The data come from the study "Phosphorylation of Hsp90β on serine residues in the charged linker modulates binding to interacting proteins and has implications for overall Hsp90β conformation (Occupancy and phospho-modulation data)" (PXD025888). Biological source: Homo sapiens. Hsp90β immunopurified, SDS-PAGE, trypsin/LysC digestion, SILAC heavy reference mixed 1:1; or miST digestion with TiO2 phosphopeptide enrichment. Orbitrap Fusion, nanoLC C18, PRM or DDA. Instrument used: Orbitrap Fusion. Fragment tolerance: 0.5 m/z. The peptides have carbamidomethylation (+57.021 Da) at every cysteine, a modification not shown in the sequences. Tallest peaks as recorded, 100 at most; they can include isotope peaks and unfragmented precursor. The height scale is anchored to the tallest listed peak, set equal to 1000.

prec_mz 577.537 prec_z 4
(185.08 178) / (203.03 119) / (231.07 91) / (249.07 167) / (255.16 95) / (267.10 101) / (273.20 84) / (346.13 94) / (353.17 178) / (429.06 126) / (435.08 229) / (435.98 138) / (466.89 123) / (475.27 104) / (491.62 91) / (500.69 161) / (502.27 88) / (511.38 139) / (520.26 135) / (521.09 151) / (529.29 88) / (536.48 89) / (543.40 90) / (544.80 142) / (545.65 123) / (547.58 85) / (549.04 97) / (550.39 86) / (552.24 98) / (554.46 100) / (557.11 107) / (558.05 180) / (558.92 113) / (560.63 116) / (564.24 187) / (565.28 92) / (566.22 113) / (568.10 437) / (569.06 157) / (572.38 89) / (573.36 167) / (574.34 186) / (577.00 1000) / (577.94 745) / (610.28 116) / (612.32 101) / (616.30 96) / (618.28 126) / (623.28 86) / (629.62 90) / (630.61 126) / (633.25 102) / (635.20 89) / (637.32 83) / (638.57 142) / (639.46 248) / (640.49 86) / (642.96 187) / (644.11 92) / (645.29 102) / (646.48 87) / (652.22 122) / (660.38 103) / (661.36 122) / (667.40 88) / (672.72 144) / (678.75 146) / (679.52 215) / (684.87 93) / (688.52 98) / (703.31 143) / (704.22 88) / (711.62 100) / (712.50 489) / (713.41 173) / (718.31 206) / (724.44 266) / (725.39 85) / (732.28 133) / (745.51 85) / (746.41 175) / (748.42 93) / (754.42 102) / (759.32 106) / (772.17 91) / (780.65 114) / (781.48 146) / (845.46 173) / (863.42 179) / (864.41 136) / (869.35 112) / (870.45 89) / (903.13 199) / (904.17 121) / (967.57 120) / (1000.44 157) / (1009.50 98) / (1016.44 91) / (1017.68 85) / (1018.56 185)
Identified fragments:
y3 +PTK[Label:13C(6)15N(2)] 353.17
y5 +PC 610.28
y7 +SR[Label:13C(6)15N(4)] 863.42
y8 +H 1000.44
y9++ +F 574.34
y11++ +FE 712.50
y12+++ +H 521.09
y13++ +E 845.46
y13+++ 564.24
y14++ +D 903.13
y15++ +E 967.57
y17+++ +K[Label:13C(6)15N(2)]T 724.44
b2 +K[Label:13C(6)15N(2)]K[Label:13C(6)15N(2)] 273.20
b5 +TED 618.28
p-H2O++++ 573.36
What it could be: {"K[Label:13C(6)15N(2)]K[Label:13C(6)15N(2)]TEDEHFEFHSR[Label:13C(6)15N(4)]PCPTK[Label:13C(6)15N(2)]": "99%"}
Modified residues: a heavy SILAC label on K1, a heavy SILAC label on K2, a heavy SILAC label on R13 and a heavy SILAC label on K18 | Theoretical neutral mass: 2306.1204 Da | Bond coverage: 12 of 17 | Residues the ladder does not order: F8-E9, S12-R13, P14-C15, P16-K18